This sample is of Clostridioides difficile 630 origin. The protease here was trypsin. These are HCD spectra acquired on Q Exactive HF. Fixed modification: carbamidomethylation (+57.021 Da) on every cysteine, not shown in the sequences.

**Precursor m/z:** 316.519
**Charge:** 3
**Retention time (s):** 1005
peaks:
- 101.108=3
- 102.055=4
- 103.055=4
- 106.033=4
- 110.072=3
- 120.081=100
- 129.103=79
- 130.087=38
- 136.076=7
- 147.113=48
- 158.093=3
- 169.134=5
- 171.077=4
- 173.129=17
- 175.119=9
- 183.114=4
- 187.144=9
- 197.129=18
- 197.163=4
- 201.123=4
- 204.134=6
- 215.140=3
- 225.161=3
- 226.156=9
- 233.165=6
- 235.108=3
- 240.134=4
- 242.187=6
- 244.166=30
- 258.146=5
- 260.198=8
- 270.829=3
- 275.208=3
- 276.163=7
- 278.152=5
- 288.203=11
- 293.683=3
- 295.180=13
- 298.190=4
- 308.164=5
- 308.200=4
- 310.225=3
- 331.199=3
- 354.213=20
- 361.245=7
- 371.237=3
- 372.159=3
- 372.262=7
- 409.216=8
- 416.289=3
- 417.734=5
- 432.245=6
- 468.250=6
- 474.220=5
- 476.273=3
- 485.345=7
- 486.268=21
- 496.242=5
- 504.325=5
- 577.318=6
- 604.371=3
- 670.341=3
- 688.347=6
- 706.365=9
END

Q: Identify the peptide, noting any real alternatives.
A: {"IKETDTIK": "99%"}

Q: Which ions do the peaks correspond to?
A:
- y1-H2O, 129.10
- y1, 147.11
- y1-NH3, 130.09
- y6, 706.37
- y7-NH3++, 409.22
- y2, 260.20
- y3, 361.25
- b6, 688.35
- b2, 242.19
- y5, 577.32
- internal KETD, 474.22
- y7++, 417.73
- imm. E, 102.06
- b6-H2O, 670.34
- b2-NH3, 225.16
- y4, 476.27
- imm. K, 101.11

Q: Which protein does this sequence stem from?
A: Lipoprotein (CD630_12320, Q18B93), residues 105 to 112.

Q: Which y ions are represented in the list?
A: y1, y2, y3, y4, y5, y6 and y7.

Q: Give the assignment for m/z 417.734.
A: The ion observed at m/z 417.734 is y7++. It represents the last 7 residues (KETDTIK), charge 2+.

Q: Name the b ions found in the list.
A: b2 and b6.